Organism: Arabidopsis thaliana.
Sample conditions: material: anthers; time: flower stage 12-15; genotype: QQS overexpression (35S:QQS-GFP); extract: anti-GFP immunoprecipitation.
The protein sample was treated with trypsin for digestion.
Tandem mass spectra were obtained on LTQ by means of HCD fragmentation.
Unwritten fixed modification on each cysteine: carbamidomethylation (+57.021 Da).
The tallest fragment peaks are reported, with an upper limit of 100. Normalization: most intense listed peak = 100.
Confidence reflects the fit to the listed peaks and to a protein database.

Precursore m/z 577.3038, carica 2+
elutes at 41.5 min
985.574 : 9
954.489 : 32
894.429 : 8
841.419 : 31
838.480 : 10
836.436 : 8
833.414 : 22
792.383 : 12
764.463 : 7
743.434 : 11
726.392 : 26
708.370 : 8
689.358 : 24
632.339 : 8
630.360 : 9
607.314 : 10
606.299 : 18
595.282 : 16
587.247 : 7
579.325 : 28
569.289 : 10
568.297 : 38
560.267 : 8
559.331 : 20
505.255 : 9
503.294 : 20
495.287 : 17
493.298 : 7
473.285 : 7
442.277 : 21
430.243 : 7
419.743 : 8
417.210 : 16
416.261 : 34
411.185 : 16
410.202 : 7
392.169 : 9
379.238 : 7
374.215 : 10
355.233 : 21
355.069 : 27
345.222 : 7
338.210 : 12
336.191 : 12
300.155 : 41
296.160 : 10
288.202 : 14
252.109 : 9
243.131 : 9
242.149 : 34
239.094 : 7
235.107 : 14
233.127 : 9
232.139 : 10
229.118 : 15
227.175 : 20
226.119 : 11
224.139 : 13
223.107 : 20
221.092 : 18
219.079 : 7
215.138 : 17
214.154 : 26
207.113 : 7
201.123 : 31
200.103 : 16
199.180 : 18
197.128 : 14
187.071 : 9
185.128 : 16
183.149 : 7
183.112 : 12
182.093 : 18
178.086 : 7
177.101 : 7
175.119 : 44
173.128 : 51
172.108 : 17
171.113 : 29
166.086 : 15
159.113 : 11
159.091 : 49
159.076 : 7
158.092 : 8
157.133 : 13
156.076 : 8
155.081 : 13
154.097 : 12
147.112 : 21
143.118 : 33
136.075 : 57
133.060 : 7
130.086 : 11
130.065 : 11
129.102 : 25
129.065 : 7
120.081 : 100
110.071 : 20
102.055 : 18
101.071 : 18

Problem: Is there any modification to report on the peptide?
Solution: No, nothing to report.

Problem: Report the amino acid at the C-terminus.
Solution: Arginine, symbol R.

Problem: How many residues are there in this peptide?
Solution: 10 residues in total.

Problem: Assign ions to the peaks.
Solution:
mz,ion
175.119,y1
288.202,y2
416.261,y4
579.325,y5
726.392,y6
841.419,y7
200.103,b2
158.092,y1-NH3
182.093,b2-H2O
296.160,b3-NH3
410.202,b4-H2O
411.185,b4-NH3
101.071,a1
172.108,a2
568.297,parent-H2O(2+)
242.149,int(GAL)
300.155,int(ALD)
120.081,F immonium
136.075,Y immonium

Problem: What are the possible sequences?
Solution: QALDFYGALR
Confidence: 99%

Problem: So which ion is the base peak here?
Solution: m/z 120.081 is labelled F immonium, which refers to the immonium ion of phenylalanine.

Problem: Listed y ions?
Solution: y1, y2, y4, y5, y6 and y7.

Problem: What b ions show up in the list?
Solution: b2.